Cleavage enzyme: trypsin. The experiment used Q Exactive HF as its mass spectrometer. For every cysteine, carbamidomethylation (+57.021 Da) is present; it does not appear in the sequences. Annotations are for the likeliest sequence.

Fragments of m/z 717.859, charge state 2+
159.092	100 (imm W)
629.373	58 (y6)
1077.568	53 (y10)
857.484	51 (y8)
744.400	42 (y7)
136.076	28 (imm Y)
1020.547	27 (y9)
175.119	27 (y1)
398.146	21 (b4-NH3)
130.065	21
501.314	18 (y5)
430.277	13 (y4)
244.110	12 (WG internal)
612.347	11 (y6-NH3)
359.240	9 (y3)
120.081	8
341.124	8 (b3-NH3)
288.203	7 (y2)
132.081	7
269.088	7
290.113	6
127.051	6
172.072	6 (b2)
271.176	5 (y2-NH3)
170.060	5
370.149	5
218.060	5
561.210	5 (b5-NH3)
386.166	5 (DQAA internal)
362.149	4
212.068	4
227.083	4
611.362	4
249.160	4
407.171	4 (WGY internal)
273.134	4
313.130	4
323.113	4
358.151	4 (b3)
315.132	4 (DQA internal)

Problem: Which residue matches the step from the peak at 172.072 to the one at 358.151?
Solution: Spacing 186.079 -> tryptophan (W), residue mass 186.079.

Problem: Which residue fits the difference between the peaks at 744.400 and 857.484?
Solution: With a residue mass of 113.084, leucine or isoleucine (L/I) matches the gap of 113.084.

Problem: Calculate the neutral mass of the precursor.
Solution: 1433.703 Da, obtained as 2 × (m/z − 1.00728).

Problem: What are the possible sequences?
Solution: GNWGYLDQAAALR
Chance of being right: 99%

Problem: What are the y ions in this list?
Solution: y1, y2, y3, y4, y5, y6, y7, y8, y9 and y10.

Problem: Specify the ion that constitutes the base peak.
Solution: At m/z 159.092 the ion is imm W, which denotes the immonium ion of tryptophan.

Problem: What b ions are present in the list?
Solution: b2 and b3.

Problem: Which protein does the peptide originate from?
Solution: Acylcarnitine hydrolase (Ces2c, Q91WG0), residues 196 to 208.